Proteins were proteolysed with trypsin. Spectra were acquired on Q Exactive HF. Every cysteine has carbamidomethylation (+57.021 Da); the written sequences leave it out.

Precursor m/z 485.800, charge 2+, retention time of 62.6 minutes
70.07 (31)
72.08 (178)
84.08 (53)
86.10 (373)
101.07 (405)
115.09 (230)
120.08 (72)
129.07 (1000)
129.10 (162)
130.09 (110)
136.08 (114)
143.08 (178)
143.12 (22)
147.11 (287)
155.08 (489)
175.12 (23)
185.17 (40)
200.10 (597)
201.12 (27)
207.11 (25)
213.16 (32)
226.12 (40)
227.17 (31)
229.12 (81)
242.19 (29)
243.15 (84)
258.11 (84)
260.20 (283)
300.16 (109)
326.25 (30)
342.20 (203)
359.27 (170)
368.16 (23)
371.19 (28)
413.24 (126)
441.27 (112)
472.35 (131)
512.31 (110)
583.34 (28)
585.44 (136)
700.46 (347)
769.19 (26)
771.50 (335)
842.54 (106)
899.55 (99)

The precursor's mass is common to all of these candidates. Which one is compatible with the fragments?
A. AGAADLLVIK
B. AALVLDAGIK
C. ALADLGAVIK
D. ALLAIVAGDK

A. Counting the matched b and y ions gives 11 for A, 5 for B, 5 for C and 2 for D.

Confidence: confident
Labelled peaks: 147.11 -> y1 | 260.20 -> y2 | 359.27 -> y3 | 472.35 -> y4 | 585.44 -> y5 | 700.46 -> y6 | 771.50 -> y7 | 842.54 -> y8 | 899.55 -> y9 | 129.07 -> b2 | 200.10 -> b3 | 129.10 -> y1-18 | 130.09 -> y1-17 | 242.19 -> y2-18 | 441.27 -> y9-18^2 | 368.16 -> b5-18 | 101.07 -> a2 | 115.09 -> internal AA-28 | 143.08 -> internal AA | 185.17 -> internal LV-28 | 201.12 -> internal DL-28 | 213.16 -> internal LV | 227.17 -> internal LL | 229.12 -> internal DL | 258.11 -> internal AAD | 300.16 -> internal ADL | 326.25 -> internal LLV | 342.20 -> internal DLL | 413.24 -> internal ADLL | 72.08 -> immonium V | 84.08 -> immonium K-17 | 86.10 -> immonium L/I